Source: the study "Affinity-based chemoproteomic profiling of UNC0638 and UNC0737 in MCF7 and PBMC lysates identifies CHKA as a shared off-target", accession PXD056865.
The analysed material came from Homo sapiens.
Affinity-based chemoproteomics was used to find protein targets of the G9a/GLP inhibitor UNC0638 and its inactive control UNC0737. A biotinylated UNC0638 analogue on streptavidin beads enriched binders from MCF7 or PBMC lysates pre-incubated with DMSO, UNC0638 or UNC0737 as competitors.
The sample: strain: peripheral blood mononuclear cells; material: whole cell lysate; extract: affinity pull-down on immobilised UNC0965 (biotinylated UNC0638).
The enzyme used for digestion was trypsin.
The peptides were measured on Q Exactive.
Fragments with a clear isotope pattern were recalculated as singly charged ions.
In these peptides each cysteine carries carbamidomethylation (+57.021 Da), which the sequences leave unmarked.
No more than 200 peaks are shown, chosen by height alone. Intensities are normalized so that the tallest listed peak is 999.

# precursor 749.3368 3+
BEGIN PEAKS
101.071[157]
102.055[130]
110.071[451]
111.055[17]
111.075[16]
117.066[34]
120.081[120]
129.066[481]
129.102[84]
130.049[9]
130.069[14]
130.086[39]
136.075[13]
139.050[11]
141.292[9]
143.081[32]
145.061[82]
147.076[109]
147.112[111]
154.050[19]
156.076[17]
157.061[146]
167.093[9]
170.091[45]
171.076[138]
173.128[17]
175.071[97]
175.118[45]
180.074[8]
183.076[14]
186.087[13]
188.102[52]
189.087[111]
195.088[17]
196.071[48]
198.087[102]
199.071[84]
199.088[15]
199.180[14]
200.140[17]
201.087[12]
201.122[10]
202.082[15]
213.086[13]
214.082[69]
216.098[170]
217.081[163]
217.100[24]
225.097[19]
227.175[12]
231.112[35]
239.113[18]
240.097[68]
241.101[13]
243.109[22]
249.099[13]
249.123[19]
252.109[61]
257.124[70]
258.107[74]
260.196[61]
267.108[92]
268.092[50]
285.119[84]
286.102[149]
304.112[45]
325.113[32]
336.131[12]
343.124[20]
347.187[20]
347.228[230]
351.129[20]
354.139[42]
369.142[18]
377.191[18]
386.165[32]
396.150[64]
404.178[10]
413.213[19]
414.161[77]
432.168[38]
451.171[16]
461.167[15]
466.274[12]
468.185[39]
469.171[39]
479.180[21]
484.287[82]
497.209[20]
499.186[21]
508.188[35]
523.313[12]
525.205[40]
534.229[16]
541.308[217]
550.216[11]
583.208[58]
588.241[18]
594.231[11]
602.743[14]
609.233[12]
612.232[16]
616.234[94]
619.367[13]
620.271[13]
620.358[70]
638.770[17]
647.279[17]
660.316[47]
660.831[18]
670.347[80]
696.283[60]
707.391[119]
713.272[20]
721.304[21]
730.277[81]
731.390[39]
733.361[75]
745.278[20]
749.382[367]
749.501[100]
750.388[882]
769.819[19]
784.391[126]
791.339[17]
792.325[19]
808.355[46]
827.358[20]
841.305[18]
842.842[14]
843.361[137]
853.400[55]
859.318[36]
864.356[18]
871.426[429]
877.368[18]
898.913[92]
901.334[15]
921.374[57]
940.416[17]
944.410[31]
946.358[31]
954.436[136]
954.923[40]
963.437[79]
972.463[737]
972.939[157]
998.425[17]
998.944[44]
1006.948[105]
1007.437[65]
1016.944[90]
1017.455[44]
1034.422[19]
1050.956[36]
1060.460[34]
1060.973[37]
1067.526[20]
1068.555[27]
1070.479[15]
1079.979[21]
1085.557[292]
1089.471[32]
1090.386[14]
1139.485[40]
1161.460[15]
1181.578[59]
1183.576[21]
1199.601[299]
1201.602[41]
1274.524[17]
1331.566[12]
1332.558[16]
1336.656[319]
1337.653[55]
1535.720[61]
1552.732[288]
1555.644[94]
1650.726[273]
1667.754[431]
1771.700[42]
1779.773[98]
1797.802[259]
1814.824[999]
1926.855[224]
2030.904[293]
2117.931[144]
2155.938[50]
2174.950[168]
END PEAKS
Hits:
1. AGSSEFDSEHNLTSNEGHSLK (secure, 99%)
Molecular formula: C92H140N28O38; Mass error: +0.1 ppm; From protein: RAS protein activator like-3 (RASAL3, Q86YV0); Measured neutral mass: 2244.989 Da; Order taken from the database: S4-E5
Fragment matches: 1814.824 -> y16, 972.463 -> y9, 129.066 -> b2, 110.071 -> imm H, 1667.754 -> y15, 871.426 -> y8, 1336.656 -> y12, 1199.601 -> y11, 2030.904 -> y18, 1085.557 -> y10, 1552.732 -> y14, 1650.726 -> y15-NH3, 1797.802 -> y16-NH3, 347.228 -> y3, 1926.855 -> y17-NH3, 541.308 -> y5, 216.098 -> b3, 2174.950 -> y20, 217.081 -> int SE, 101.071 -> a2, 286.102 -> int SSE-H2O, 157.061 -> int SS-H2O, 2117.931 -> y19, 171.076 -> int TS-H2O, 102.055 -> imm E, 784.391 -> y7, 120.081 -> imm F, 189.087 -> int TS, 147.112 -> y1, 147.076 -> int SS-CO, 1006.948 -> y18-H2O^2, 198.087 -> b3-H2O, 175.071 -> int SS, 267.108 -> int EH, 898.913 -> y16-H2O^2, 285.119 -> b4-H2O, 199.071 -> int SE-H2O, 129.102 -> y1-H2O, 484.287 -> y4, 145.061 -> int GS, 670.347 -> y6, 963.437 -> y17-H2O^2, 414.161 -> b5-H2O, 733.361 -> y13^2, 1007.437 -> y18-NH3^2, 252.109 -> int HN, 1535.720 -> y14-NH3, 260.196 -> y2, 1181.578 -> y11-H2O, 1337.653 -> y12 isotope, 188.102 -> a3, 660.316 -> y12-NH3^2, 304.112 -> int SSE, 354.139 -> int SEH, 468.185 -> int SEHN, 130.086 -> y1-NH3, 432.168 -> b5, 1050.956 -> y19-NH3^2, 117.066 -> int GS-CO, 217.100 -> b3 isotope, 479.180 -> int SEFD, 225.097 -> int HS, 239.113 -> int EH-CO, 195.088 -> int GH, 1274.524 -> b12, 111.055 -> b2-H2O, 173.128 -> int SL-CO, 111.075 -> imm H isotope, 199.088 -> b3-H2O isotope, 202.082 -> int SN, 130.069 -> b2 isotope, 249.099 -> int EH-H2O, 466.274 -> y4-H2O, 336.131 -> int SEH-H2O, 404.178 -> a5, 201.122 -> int SL, 167.093 -> int GH-CO